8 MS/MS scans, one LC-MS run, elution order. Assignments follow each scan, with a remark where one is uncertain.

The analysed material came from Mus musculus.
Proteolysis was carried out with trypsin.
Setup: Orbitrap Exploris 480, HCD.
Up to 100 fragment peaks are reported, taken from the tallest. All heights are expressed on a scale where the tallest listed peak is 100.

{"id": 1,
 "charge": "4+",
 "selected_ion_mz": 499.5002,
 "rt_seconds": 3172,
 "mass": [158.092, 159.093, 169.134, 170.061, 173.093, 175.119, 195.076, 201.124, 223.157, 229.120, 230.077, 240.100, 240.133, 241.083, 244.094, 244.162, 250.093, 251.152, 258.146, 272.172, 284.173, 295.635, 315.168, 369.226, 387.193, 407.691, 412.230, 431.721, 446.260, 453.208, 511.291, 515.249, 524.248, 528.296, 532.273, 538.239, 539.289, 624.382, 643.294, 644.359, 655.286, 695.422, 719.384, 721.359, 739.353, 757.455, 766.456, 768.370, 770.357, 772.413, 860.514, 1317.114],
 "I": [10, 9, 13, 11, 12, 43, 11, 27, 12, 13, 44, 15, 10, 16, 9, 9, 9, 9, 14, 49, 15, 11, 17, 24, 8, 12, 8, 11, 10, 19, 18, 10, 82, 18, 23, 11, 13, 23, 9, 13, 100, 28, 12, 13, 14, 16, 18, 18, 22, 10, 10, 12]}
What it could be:
1. KEEQQQEEEAAALVQHK - 0.99
Protein: WD repeat-containing protein 91 (Wdr91, Q7TMQ7) | Species: Mus musculus | Order not fixed by the main ion series: K1-E2, Q6-A10, H16-K17
Assignments: 240.133 -> b2-H2O, 258.146 -> b2, 284.173 -> y2, 387.193 -> b3, 412.230 -> y3, 511.291 -> y4, 515.249 -> b4, 539.289 -> y10-H2O(2+), 624.382 -> y5, 643.294 -> b5, 695.422 -> y6, 766.456 -> y7
Probably co-isolated: GGDLMAYDR/2 at m/z 499.22, with 175.119 -> y1, 230.077 -> b3, 453.208 -> y3, 524.248 -> y4, 655.286 -> y5, 768.370 -> y6

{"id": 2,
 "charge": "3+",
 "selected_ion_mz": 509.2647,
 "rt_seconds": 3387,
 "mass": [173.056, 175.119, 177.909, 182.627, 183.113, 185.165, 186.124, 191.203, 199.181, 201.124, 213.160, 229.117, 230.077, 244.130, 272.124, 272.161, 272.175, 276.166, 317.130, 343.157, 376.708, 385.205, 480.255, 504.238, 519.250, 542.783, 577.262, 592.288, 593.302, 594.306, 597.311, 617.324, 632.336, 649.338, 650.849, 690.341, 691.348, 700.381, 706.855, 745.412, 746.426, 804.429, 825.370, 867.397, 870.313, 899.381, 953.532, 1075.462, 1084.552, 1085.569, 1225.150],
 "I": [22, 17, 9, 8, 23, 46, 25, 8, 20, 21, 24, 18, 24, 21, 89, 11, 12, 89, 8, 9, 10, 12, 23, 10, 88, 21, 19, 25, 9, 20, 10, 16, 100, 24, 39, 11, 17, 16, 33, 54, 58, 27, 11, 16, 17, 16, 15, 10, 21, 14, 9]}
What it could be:
1. LDNVMLDRDGHIK - 0.90
Protein: Protein kinase C delta type (Prkcd, P28867) | Species: Mus musculus | Order not fixed by the main ion series: L6-I12
Assignments: 201.124 -> a2, 229.117 -> b2, 343.157 -> b3, 542.783 -> y9(2+), 649.338 -> y11(2+), 690.341 -> b12(2+), 706.855 -> y12(2+), 953.532 -> y8, 1084.552 -> y9

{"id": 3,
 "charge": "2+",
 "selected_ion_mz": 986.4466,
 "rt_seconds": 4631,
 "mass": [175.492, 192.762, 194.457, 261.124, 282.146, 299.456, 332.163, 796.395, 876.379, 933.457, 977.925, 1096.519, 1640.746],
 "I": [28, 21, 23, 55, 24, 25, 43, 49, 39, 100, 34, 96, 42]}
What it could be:
1. (+42.01)-AFASEDNVYHSSNAVYR - 0.90
Protein: Equilibrative nucleoside transporter 3 (Slc29a3, Q99P65) | Species: Mus musculus | Order not fixed by the main ion series: A1-F2, S4-V8, S11-R17
Assignments: 261.124 -> b2, 332.163 -> b3, 796.395 -> y7, 876.379 -> b8, 933.457 -> y8, 977.925 -> p-NH3(2+), 1096.519 -> y9, 1640.746 -> y14

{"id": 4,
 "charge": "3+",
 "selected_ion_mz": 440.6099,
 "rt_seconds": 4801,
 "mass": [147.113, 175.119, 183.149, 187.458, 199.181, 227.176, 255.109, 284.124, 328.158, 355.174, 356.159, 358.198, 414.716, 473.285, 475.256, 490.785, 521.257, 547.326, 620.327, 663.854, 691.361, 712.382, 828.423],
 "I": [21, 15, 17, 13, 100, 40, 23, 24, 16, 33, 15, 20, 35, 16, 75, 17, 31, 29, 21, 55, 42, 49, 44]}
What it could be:
1. ILLGPEGIPVRR - 0.90
Protein: Stabilin-1 (Stab1, G3X973) | Species: Mus musculus | Order not fixed by the main ion series: G4-R11
Assignments: 175.119 -> y1, 199.181 -> a2, 227.176 -> b2, 284.124 -> internal GPE, 490.785 -> y9(2+), 547.326 -> y10(2+)
Probably co-isolated: LLLPGELAKHAVSEGTK/4 at m/z 441.51, with 147.113 -> y1, 521.257 -> y5, 620.327 -> y6, 691.361 -> y7, 828.423 -> y8

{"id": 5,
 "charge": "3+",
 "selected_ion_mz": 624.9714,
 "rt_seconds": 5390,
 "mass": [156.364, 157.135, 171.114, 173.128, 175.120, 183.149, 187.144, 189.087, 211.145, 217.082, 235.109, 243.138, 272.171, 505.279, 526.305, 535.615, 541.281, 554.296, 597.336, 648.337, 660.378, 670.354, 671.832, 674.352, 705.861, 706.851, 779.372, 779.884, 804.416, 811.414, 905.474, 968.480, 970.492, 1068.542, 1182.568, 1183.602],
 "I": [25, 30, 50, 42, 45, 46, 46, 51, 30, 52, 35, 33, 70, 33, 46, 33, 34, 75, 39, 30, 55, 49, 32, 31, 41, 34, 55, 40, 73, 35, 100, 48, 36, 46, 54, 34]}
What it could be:
1. DTVDFLNYTATAEERK - 0.90
Protein: Epidermal growth factor receptor kinase substrate 8 (Eps8, Q08509) | Species: Mus musculus | Order not fixed by the main ion series: D1-T2, D4-F5, A10-K16
Assignments: 189.087 -> a2, 217.082 -> b2, 648.337 -> y11(2+), 779.372 -> y13(2+), 804.416 -> y7, 905.474 -> y8, 1068.542 -> y9, 1182.568 -> y10

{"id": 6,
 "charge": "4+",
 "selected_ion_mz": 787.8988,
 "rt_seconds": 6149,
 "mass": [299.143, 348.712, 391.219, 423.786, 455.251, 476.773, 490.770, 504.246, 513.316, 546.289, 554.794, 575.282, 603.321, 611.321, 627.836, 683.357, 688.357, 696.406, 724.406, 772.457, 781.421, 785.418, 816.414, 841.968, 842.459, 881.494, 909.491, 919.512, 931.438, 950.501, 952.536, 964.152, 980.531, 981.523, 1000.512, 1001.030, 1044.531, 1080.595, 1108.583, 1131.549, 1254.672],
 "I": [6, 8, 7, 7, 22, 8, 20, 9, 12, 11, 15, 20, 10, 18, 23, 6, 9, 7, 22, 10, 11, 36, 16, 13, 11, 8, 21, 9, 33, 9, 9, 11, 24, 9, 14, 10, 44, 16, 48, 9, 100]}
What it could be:
1. EIQQTEEKYTDTLGSIQQHFMKPLQR - 0.60
2. something else - 0.40
Assignments: 513.316 -> y4, 575.282 -> b9(2+), 772.457 -> y6, 785.418 -> y13(2+), 841.968 -> y14(2+), 919.512 -> y7, 1000.512 -> y17(2+), 1131.549 -> b9-H2O
Probably co-isolated: VGRPSNIGQAQPIIDQLAEEAR/3 at m/z 788.09, with 504.246 -> y4, 909.491 -> b9, 980.531 -> b10, 1044.531 -> y9, 1108.583 -> b11, 1254.672 -> y11

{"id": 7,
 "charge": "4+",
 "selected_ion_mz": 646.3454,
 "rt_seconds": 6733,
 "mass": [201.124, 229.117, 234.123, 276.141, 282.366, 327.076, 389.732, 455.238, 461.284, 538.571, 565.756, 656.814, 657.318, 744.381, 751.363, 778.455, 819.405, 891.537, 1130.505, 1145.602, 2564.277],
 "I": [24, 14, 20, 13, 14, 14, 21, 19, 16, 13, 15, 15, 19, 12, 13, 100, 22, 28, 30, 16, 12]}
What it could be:
1. ISNDRLGSGDDISVYVIPLIHGNK - 0.60
2. something else - 0.40
Assignments: 201.124 -> b2, 229.117 -> internal DI, 389.732 -> y7(2+), 455.238 -> y4, 461.284 -> internal PLIH, 565.756 -> b11(2+), 656.814 -> b13-H2O(2+), 657.318 -> b13-H2O(2+) isotope, 778.455 -> y7, 891.537 -> y8, 1130.505 -> b11

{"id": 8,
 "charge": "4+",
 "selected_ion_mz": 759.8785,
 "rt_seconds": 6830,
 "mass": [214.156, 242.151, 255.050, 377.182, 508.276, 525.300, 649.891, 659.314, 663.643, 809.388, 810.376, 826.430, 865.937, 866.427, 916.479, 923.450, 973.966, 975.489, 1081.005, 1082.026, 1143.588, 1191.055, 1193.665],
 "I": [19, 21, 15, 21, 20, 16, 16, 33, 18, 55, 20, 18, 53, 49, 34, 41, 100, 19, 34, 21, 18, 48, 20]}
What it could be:
1. QLTSLIGYDVTDISNVHDDELEFTRR - 0.90
Protein: Phosphatidylinositol 4,5-bisphosphate 3-kinase catalytic subunit gamma isoform (Pik3cg, Q9JHG7) | Species: Mus musculus | Order not fixed by the main ion series: Q1-L2, T3-I6, G7-Y8, D9-V10, S14-V16, H17-R26
Assignments: 214.156 -> a2, 242.151 -> b2, 525.300 -> b5-H2O, 659.314 -> y10(2+), 809.388 -> y13(2+), 865.937 -> y14(2+), 923.450 -> y15(2+), 973.966 -> y16(2+), 1081.005 -> y18(2+), 1191.055 -> y20(2+)